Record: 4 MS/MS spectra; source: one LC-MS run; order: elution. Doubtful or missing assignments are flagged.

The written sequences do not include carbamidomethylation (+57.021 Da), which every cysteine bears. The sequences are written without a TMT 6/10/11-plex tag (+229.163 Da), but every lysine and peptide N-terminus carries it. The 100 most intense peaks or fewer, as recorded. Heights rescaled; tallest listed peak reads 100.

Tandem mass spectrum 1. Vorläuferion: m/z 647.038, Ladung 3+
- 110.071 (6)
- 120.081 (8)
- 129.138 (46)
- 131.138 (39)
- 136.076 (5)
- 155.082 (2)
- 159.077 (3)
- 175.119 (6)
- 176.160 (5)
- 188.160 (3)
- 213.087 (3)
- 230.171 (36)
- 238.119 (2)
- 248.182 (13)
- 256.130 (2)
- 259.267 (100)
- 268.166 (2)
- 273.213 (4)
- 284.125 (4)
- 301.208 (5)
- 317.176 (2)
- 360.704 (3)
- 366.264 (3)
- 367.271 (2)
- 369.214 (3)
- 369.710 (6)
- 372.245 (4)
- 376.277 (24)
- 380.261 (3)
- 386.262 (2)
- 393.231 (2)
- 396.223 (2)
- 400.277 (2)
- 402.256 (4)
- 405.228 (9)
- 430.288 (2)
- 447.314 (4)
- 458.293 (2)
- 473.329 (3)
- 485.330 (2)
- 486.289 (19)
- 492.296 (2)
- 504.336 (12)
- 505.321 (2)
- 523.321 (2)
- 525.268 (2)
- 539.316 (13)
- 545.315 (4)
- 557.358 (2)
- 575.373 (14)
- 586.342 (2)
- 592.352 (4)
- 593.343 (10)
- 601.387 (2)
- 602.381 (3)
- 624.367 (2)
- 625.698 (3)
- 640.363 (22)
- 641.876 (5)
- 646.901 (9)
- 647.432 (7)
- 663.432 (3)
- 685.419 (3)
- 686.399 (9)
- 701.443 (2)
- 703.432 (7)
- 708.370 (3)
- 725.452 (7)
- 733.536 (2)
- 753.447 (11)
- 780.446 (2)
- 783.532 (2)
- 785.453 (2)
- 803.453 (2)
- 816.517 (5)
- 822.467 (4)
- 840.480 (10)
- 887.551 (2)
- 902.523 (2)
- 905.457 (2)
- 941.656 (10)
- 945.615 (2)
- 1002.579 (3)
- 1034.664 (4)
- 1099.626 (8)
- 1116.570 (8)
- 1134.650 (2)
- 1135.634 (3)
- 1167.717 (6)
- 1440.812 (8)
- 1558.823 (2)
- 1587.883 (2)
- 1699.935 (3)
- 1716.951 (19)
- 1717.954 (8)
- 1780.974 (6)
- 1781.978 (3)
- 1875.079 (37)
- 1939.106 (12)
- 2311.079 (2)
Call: AANPGISPN[+0.9840]ALQAGAK 0.98
Protein match: Putative sporulation-specific glycosylase YdhD (ydhD, O05495)
Annotated peaks: reporter ion = 129.14, reporter ion = 131.14, intact tag = 230.17, y1 = 376.28, b5 = 640.36, b3 = 486.29, y4 = 575.37, parent = 1939.11, y3 = 504.34, b6 = 753.45, b7 = 840.48, y5-NH3 = 686.40, y9 = 1099.63, y5 = 703.43, a6 = 725.45, b1 = 301.21, y6 = 816.52, internal-PN[+0.9840]A = 284.13, a1 = 273.21, b2 = 372.25, y2 = 447.31, b7-H2O = 822.47, y8 = 1002.58, internal-PGI = 268.17, a3 = 458.29, y4-H2O = 557.36, y7 = 887.55, internal-PN[+0.9840]ALQ = 525.27, y2-NH3 = 430.29

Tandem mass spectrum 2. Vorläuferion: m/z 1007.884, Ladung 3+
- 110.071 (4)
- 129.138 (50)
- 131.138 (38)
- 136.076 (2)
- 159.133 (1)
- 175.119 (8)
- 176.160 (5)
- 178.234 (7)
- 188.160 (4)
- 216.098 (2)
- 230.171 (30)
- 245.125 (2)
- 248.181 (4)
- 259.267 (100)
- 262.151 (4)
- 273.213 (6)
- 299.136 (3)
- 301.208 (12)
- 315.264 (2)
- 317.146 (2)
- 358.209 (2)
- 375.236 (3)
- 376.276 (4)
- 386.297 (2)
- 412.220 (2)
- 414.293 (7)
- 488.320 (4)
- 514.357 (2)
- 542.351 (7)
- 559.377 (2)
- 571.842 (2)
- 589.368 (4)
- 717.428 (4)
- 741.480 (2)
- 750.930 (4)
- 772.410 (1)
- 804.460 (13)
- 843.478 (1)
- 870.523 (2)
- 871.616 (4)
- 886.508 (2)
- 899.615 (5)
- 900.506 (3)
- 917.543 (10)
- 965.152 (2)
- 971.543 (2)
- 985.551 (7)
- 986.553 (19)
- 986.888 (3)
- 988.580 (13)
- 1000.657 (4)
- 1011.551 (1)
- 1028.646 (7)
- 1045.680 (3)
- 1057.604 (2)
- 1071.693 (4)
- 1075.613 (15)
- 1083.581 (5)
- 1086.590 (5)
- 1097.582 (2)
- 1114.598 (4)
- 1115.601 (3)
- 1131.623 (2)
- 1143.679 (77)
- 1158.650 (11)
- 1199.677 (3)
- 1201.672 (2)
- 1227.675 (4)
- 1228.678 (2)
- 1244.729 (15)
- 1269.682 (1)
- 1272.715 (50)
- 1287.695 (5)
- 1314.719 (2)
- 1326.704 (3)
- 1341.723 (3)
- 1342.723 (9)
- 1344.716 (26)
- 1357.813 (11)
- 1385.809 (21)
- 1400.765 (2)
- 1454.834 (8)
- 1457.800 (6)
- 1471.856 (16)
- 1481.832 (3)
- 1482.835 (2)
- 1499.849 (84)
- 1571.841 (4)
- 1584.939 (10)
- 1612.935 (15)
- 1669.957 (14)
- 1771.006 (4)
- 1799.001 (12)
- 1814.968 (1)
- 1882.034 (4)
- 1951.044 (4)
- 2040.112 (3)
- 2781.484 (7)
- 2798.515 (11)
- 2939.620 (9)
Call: ALQKEDELNIGEM[+15.9949]SALSQTILSR selected as M+1 0.99
Protein match: 5-oxoprolinase subunit C (pxpC, Q7WY77)
Annotated peaks: b9 = 1499.85, b6 = 1143.68, b7 = 1272.72, reporter ion = 129.14, reporter ion = 131.14, intact tag = 230.17, y13-CH4SO = 1344.72, b8 = 1385.81, a9 = 1471.86, y10 = 1075.61, b10 = 1612.94, a7 = 1244.73, b11 = 1669.96, y7 = 804.46, y9 = 988.58, b1 = 301.21, b12 = 1799.00, y11-CH4SO = 1158.65, a8 = 1357.81, y8 = 917.54, a10 = 1584.94, y1 = 175.12, b3 = 542.35, b5 = 1028.65, b2 = 414.29, a1 = 273.21, y14-CH4SO = 1457.80, y12-CH4SO = 1287.70, b4 = 899.62, y4 = 488.32, y6 = 717.43, b13-CH4SO = 1882.03, y5 = 589.37, a5 = 1000.66, a4 = 871.62, y15-CH4SO = 1571.84, a12 = 1771.01, y2 = 262.15, y3 = 375.24, b9-H2O = 1481.83, b15-CH4SO = 2040.11, internal-SQT-H2O = 299.14, b9-H2O isotope = 1482.84, y10-H2O = 1057.60, y3-NH3 = 358.21, y2-NH3 = 245.13, a2 = 386.30, a3 = 514.36, internal-SQT = 317.15, internal-SQ = 216.10

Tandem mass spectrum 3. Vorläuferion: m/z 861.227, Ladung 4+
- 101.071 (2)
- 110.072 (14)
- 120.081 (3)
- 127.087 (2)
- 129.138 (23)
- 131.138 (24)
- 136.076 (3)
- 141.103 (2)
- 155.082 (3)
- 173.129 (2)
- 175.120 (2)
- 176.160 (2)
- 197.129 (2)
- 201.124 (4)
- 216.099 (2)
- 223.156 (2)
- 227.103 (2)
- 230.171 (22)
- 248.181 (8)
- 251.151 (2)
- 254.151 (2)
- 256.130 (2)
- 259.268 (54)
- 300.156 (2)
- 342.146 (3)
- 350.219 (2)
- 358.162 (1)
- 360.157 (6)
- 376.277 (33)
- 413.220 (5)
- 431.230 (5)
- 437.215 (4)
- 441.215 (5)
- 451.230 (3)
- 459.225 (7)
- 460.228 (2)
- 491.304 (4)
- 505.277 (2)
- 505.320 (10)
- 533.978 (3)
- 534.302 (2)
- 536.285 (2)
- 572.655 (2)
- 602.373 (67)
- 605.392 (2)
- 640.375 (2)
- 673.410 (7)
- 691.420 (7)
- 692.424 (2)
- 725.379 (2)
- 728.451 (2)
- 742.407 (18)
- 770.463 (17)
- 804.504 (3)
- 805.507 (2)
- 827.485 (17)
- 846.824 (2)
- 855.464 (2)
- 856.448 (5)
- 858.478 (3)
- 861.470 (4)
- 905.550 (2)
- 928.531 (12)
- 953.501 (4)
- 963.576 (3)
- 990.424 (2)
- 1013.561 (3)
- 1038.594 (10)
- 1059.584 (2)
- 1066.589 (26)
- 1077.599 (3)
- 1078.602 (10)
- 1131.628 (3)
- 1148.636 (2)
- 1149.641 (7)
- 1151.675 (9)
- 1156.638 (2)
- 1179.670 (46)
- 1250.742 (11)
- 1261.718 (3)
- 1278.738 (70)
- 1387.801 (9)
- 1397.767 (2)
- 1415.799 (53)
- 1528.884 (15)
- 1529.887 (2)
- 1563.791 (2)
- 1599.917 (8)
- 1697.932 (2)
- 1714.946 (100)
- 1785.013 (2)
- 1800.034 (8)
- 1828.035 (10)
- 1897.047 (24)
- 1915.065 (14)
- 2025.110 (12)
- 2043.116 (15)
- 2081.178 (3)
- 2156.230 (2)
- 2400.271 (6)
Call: GRPSDNPLIVHIADISQLEDLTGPAPEK selected as M+1 0.99
Protein match: Threonylcarbamoyl-AMP synthase (ywlC, P39153)
Annotated peaks: b14 = 1714.95, b10 = 1278.74, y3 = 602.37, b11 = 1415.80, b9 = 1179.67, y1 = 376.28, b8 = 1066.59, b16-H2O = 1897.05, reporter ion = 131.14, reporter ion = 129.14, intact tag = 230.17, b5 = 742.41, y6 = 827.49, y5 = 770.46, b12 = 1528.88, b17 = 2043.12, immonium H = 110.07, b16 = 1915.07, y7 = 928.53, b17-H2O = 2025.11, a10 = 1250.74, b15 = 1828.04, b18++ = 1078.60, a8 = 1038.59, y2 = 505.32, a11 = 1387.80, a9 = 1151.68, b13 = 1599.92, a15 = 1800.03, y4 = 673.41, b20 = 2400.27, b6 = 856.45, b7 = 953.50, internal-HIAD = 437.22, internal-IS = 201.12, internal-GP = 155.08, b13+++ = 533.98, b10-NH3 = 1261.72, y17++ = 1013.56, internal-GP-CO = 127.09, internal-HI = 251.15, b5-NH3 = 725.38, internal-SQ = 216.10, b14-NH3 = 1697.93, internal-IAD = 300.16, internal-HI-CO = 223.16, internal-IS-CO = 173.13, b12 isotope = 1529.89, internal-PE = 227.10, internal-IVH = 350.22, internal-TGP = 256.13, y14-NH3++ = 855.46, y9 = 1156.64, immonium Q = 101.07, internal-LED = 358.16

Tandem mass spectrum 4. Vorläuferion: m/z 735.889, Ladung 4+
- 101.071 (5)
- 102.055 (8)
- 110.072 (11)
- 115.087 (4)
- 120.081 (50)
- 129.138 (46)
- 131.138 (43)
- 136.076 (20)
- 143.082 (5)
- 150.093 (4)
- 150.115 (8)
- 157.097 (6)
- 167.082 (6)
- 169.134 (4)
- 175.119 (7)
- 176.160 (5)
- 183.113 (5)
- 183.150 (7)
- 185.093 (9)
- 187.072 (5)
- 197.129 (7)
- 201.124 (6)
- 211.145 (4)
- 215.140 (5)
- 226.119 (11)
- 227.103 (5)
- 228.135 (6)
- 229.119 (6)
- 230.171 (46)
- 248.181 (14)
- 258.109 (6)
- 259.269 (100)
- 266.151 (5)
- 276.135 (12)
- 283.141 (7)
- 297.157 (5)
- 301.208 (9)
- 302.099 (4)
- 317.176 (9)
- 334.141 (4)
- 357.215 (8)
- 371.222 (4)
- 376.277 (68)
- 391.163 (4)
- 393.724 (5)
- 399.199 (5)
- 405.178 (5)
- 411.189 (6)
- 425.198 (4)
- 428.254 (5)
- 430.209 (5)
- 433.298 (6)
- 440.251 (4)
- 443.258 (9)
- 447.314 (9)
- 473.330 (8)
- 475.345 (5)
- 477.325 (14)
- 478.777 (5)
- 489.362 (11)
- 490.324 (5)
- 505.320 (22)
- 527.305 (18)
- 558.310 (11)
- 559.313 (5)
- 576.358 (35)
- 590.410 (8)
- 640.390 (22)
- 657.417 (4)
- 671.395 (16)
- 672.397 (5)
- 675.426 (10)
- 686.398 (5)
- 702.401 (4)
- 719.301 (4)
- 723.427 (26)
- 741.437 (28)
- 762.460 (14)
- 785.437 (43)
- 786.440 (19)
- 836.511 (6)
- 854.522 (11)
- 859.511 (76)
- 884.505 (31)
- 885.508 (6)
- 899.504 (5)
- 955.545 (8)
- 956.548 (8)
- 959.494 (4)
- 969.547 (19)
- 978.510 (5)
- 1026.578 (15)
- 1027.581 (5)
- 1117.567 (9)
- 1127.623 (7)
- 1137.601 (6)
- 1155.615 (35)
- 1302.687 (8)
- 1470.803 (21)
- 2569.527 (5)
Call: APELTLDGEFQFDAAFVPSVAEK selected as M+1 0.75 / APELTLDGEFQ[+0.9840]FDAAFVPSVAEK 0.20
Protein match: Phosphate acetyltransferase (pta, P39646)
Annotated peaks (top candidate): y6 = 859.51, y1 = 376.28, immonium F = 120.08, intact tag = 230.17, reporter ion = 129.14, reporter ion = 131.14, b9 = 1155.62, y3 = 576.36, b5 = 741.44, b5-H2O = 723.43, y2 = 505.32, b4 = 640.39, b7 = 969.55, b3 = 527.31, b8 = 1026.58, y5 = 762.46, b6 = 854.52, y4 = 675.43, b1 = 301.21, b10 = 1302.69, immonium E = 102.06, a9 = 1127.62, internal-DAA = 258.11, b9-H2O = 1137.60, b6-H2O = 836.51, internal-EFQ = 405.18, b8 isotope = 1027.58, immonium Q = 101.07, internal-DGE = 302.10, internal-QFD = 391.16, internal-GEF = 334.14, y4-H2O = 657.42

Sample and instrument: Taxonomy: Bacillus subtilis PY79. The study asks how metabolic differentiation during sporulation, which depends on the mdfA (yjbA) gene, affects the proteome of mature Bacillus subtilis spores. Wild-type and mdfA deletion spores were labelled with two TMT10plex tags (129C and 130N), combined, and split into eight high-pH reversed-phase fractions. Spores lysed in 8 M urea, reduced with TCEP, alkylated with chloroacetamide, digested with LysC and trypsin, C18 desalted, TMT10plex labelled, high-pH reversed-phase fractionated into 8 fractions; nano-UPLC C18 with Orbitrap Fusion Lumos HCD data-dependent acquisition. Sample conditions: strain: PY79; material: mature spores; extract: high pH reversed-phase peptide fraction; fraction: 4. Digested with trypsin.